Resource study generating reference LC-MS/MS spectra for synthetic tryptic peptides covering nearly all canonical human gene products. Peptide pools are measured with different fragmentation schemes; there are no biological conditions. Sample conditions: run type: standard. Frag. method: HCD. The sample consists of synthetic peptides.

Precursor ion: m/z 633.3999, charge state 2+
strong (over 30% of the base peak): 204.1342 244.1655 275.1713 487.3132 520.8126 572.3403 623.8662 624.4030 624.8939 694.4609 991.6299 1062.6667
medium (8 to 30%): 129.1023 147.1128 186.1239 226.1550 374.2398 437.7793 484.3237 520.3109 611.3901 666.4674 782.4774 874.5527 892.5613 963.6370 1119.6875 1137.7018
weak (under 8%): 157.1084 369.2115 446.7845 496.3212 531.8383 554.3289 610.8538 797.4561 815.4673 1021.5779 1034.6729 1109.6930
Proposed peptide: RTLLPIPTVAGK
Certainty: confident, 99%
Mods: none
Monoisotopic mass: 1264.7867 Da
Error: -1.2 ppm
Measured neutral mass: 1264.785 Da
Order not fixed by the main ion series: T2-L4, P5-I6, P7-T8
What each peak is:
  129.10 y1-H2O
  147.11 y1
  186.12 y2-H2O
  204.13 y2
  275.17 y3
  369.21 internal PTVA
  374.24 y4
  437.78 b8-H2O++
  446.78 b8++
  484.32 b4
  487.31 b9-H2O++
  496.32 b9++
  531.84 b10++
  554.33 y6-H2O
  572.34 y6
  666.47 a6
  694.46 b6
  782.48 y8
  874.55 b8-H2O
  892.56 b8
  963.64 a9
  991.63 b9
  1034.67 a10
  1062.67 b10
  1109.69 y11
  1119.69 b11